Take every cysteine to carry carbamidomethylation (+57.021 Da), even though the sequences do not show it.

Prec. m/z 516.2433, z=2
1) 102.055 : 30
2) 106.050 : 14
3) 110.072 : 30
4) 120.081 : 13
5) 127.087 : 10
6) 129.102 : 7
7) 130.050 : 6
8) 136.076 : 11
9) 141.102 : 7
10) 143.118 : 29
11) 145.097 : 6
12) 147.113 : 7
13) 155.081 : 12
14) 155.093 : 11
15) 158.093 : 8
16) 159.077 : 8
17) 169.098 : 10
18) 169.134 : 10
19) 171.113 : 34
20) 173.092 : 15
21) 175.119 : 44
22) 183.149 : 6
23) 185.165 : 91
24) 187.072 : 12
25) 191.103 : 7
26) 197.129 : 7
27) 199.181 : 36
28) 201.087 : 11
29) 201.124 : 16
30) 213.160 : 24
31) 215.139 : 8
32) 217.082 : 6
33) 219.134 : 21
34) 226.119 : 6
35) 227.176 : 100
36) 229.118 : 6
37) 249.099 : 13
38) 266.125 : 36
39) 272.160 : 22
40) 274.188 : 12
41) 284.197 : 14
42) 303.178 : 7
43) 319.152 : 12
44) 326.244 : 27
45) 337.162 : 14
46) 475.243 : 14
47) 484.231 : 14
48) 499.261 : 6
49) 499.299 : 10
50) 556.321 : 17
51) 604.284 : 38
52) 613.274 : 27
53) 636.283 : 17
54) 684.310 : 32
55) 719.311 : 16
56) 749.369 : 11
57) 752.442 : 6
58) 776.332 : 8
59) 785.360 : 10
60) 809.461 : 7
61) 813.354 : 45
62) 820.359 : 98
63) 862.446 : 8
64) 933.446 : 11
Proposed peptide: HQAFEAELS
Probability: 0.99
Also possible: -
Molecular formula: C45H66N12O16
Calculated monoisotopic mass: 1030.4720 Da
Error: +0.1 ppm
Explained intensity: 27%
Protein match: Spectrin alpha chain, non-erythrocytic 1 (SPTAN1, Q13813)
Organism: Homo sapiens
Order not shown by the fragments: H1-Q2
Fragment ions: y1 = 106.05; y2 = 219.13; b2 = 266.13; b3 = 337.16; b4 = 484.23; b5 = 613.27; b6 = 684.31; b7 = 813.35; y2-H2O = 201.12; b2-NH3 = 249.10; b3-H2O = 319.15; a7 = 785.36; E immonium = 102.06; H immonium = 110.07; F immonium = 120.08

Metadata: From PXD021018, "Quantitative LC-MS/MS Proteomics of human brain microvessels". This one is from Homo sapiens. Experimental condition: material: brain microvessels; extract: tryptic peptides (FASP). Digestion enzyme: trypsin. Fragmentation: HCD; instrument: Q Exactive HF.